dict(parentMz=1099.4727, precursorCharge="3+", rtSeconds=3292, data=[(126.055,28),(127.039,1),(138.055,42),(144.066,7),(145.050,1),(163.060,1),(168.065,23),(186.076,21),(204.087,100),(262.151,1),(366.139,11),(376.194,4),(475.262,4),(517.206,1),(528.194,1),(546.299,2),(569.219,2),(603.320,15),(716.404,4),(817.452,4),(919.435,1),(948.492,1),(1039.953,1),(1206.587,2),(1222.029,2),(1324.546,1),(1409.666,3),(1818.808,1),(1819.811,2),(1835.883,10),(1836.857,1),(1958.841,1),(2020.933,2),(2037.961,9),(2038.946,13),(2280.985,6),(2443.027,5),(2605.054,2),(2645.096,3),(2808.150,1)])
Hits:
#1 WTNDLGSN(HexNAc4Hex4)MTIGAVNSR	90%
Chemical formula: C132H214N28O67S
Intensity explained: 78%
Backbone bonds with an ion: 10 of 16
Protein: Avidin (AVD, P02701)
Residues: 34-50
Species: Gallus gallus
Observed mass: 3295.396 Da
Peaks accounted for: 262.151 [y2], 376.194 [y3], 475.262 [y4], 546.299 [y5], 603.320 [y6], 716.404 [y7], 817.452 [y8], 948.492 [y9], 1206.587 [y12], 517.206 [b4], 138.055 [oxonium HexNAc fragment], 144.066 [oxonium HexNAc fragment], 168.065 [oxonium HexNAc-2H2O], 186.076 [oxonium HexNAc-H2O], 204.087 [oxonium HexNAc], 366.139 [oxonium HexHexNAc], 528.194 [oxonium Hex2HexNAc], 1835.883 [Y0], 2038.946 [Y1]

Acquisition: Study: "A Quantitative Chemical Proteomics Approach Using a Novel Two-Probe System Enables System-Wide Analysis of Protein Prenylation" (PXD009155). Organisms in this study: Homo sapiens and Mus musculus. Digestion enzyme: trypsin. The measurements were made on Q Exactive.